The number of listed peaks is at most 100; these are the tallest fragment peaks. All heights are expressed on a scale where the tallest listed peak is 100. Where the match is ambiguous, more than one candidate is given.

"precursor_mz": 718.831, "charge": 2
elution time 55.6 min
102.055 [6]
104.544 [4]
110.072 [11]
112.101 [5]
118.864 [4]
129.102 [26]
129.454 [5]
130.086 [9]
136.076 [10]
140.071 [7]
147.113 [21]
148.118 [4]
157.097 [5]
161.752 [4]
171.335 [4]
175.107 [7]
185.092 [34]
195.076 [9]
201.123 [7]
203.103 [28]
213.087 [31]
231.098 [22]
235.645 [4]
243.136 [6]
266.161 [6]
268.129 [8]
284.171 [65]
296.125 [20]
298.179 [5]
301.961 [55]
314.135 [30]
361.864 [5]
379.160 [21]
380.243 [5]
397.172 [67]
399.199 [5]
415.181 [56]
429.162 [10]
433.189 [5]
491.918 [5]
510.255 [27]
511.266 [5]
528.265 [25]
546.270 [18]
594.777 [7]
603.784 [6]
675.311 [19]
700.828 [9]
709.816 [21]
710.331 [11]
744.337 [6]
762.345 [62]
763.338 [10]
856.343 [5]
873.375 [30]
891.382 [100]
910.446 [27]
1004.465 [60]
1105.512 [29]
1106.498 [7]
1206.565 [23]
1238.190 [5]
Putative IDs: {"ETTTLESEFDHK": "almost certain"}
Modified residues: none
Calculated monoisotopic mass: 1435.6467 Da
Intensity explained: 64%
Bond coverage: 10 of 11
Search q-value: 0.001
Precursor neutral mass: 1435.647 Da
Order not fixed by the main ion series: E1-T2
Assignments:
102.055  a1
110.072  imm. H
129.102  y1-H2O
130.086  y1-NH3
147.113  y1
148.118  y1 isotope
203.103  a2
213.087  b2-H2O
231.098  b2
266.161  y2-H2O
284.171  y2
314.135  b3-H2O
399.199  y3
415.181  b4-H2O
433.189  b4
528.265  b5-H2O
546.270  b5
594.777  y10-H2O++
603.784  y10++
675.311  b6
709.816  precursor-H2O++
710.331  precursor-NH3++
744.337  b7-H2O
762.345  b7
873.375  b8-H2O
891.382  b8
1004.465  y8
1105.512  y9
1206.565  y10

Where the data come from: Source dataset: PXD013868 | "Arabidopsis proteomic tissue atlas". Sample from Arabidopsis thaliana. Tissues homogenized, trypsin digested; full proteome fractionated by hydrophilic strong anion exchange (24 fractions), phosphopeptides IMAC-enriched and basic RP fractionated; native SEC (Superose 6, 80 fractions); DDA on Q Exactive HF. Protein digestion was performed with trypsin. Mass spectrometer Q Exactive HF, fragmentation HCD.